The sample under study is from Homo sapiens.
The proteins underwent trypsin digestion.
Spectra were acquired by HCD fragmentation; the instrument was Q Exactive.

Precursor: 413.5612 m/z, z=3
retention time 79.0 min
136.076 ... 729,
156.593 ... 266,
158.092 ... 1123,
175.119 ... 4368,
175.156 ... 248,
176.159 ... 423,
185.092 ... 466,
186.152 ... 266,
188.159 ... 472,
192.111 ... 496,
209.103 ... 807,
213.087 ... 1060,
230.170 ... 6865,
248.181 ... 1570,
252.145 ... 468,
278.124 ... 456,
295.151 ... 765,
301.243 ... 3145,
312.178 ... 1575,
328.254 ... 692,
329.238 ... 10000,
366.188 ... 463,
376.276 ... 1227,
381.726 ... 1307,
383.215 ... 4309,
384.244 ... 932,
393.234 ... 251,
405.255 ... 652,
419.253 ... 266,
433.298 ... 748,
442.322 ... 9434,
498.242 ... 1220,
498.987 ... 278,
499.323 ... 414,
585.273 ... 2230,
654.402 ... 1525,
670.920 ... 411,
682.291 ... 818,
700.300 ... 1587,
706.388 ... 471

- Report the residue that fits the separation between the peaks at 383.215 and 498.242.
  The observed gap, 115.027, agrees with the residue mass of aspartate (D), 115.027.

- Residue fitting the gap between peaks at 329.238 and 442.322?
  Gap 113.084: leucine or isoleucine (L/I), residue mass 113.084.

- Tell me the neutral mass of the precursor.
  1237.662 Da [(m/z − 1.00728) × 3].

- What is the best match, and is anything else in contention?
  {"(+229.16)-VIPDSDAHR": "99%"}

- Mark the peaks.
  156.59: y_2^2, 158.09: y_1-17, 175.12: y_1, 185.09: int(PD-28), 192.11: y_3^2, 209.10: int(AH), 213.09: int(PD), 230.17: cleaved tag, 295.15: y_2-17, 301.24: a_1, 312.18: y_2, 329.24: b_1, 366.19: y_3-17, 383.22: y_3, 442.32: b_2, 498.24: y_4, 585.27: y_5, 654.40: b_4, 682.29: y_6-18, 700.30: y_6

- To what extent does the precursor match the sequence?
  Taking 413.5612 as the calculated m/z, the error equals 0.0 ppm.

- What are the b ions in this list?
  b1, b2 and b4.

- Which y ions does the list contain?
  y1, y2, y3, y4, y5 and y6.

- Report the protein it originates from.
  PDZ domain-containing protein 11 (PDZD11, Q5EBL8), residues 77 to 85.